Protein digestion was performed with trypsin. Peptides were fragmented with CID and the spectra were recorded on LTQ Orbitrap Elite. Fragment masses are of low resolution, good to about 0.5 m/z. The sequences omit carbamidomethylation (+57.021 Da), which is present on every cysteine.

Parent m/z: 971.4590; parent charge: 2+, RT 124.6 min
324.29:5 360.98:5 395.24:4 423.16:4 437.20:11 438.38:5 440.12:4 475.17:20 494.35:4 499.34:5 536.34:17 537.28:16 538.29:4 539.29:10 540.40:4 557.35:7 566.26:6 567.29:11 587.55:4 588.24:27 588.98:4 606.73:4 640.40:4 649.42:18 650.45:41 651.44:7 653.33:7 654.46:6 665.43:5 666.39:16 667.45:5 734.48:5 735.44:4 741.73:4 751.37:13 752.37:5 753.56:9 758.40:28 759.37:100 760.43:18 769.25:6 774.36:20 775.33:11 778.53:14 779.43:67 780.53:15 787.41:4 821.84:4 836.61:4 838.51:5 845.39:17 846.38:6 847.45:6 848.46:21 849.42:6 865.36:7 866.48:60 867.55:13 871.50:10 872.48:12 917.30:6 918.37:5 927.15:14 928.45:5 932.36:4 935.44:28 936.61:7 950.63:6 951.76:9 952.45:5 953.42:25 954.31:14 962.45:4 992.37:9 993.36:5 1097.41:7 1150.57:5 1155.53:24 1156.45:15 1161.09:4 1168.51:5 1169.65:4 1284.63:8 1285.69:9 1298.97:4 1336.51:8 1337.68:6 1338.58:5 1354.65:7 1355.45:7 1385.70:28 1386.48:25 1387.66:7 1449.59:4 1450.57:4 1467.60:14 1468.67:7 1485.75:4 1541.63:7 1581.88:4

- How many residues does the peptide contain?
  17 residues.

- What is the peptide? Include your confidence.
  TVAEGVTEYM(+15.99)AWLNRDA (high, 99%)

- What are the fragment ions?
  - y4, 475.17
- y5 +L, 588.24
- y6 +W, 774.36
- y7 +A, 845.39
- y8 +M(+15.99), 992.37
- y9 +Y, 1155.53
- y10 +E, 1284.63
- y11 +T, 1385.70
- y13 +GV, 1541.63
- y15(2+) +AE, 871.50
- b6, 557.35
- b8 +TE, 787.41
- b10 +YM(+15.99), 1097.41
- b11 +A, 1168.51
- b12 +W, 1354.65
- b5-18, 440.12
- b6-18, 539.29
- b7-18, 640.40
- b8-18, 769.25
- b9-18, 932.36
- b11-18, 1150.57
- b12-18, 1336.51
- b13-18, 1449.59
- a8, 759.37
- b13 or y12-17, 1467.60
- prec-18(2+), 962.45
- b6-18 M+1, 540.40
- y6 M+1, 775.33
- y7 M+1, 846.38
- y8 M+1, 993.36
- y9 M+1, 1156.45
- b11 M+1, 1169.65
- b12-18 M+1, 1337.68

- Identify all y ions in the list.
  y4, y5, y6, y7, y8, y9, y10, y11, y13 and y15.